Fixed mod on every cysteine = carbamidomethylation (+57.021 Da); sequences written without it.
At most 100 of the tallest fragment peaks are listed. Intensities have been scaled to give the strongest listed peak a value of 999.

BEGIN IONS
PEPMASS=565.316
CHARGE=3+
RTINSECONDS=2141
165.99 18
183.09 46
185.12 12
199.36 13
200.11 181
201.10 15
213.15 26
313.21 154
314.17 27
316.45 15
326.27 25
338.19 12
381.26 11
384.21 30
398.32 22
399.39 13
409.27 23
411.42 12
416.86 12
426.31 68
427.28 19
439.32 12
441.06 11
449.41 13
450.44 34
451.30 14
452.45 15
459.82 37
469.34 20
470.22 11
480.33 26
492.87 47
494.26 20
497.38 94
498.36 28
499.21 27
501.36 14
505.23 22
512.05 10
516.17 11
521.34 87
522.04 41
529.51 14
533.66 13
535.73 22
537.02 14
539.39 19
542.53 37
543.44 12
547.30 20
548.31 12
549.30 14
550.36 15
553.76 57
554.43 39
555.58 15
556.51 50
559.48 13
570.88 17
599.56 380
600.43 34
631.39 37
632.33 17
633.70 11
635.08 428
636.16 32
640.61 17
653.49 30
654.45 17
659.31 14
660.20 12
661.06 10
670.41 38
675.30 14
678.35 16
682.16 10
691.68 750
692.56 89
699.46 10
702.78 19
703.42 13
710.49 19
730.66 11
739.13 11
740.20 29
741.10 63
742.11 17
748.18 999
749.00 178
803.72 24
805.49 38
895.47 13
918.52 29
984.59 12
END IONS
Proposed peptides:
1. AQIIAGVGSNITAHSVR, 99%
Bond coverage: 7 of 16; Source protein: 4-hydroxy-tetrahydrodipicolinate synthase (dapA, U1F8H2); Position in protein: 76-92; Precursor neutral mass: 1692.926 Da
Ion assignments: b2-NH3 = 183.09, b2 = 200.11, b3 = 313.21, a4 = 398.32, b4-NH3 = 409.27, b4 = 426.31, b4 isotope = 427.28, a5 = 469.34, y9^2 = 492.87, b5 = 497.38, y10^2 = 521.34, y12^2 = 599.56, y13^2 = 635.08, b7 = 653.49, b7 isotope = 654.45, y6 = 670.41, y14^2 = 691.68, y15^2 = 748.18

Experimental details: Derived from Cutibacterium granulosum DSM 20700. For digestion, trypsin was used. Note that the data were acquired on Orbitrap Fusion Lumos with CID fragmentation. Fragment masses are of low resolution, good to about 0.5 m/z.